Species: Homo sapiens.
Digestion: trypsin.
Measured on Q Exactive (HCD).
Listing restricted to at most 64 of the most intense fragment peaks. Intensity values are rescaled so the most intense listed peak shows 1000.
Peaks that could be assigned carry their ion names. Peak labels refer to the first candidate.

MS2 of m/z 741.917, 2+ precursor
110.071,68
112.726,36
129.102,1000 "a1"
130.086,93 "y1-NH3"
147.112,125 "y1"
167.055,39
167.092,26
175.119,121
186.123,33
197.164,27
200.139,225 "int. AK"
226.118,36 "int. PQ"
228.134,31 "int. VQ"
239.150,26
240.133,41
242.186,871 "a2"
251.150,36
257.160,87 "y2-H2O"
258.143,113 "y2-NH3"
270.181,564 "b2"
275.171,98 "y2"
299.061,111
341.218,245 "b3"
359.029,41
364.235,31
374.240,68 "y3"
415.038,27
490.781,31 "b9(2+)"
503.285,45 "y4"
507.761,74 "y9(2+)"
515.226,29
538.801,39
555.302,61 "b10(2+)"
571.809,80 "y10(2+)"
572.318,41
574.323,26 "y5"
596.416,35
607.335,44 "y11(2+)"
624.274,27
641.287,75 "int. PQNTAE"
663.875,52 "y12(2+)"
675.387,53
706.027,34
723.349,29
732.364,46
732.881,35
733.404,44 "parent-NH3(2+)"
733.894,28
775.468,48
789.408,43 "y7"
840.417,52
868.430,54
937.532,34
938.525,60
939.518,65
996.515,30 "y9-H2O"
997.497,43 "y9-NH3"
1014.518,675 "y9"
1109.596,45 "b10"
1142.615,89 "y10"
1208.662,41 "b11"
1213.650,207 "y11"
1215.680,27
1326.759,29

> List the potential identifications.
* (+57.02)-VLAKPQNTAEVQK	strong, 85%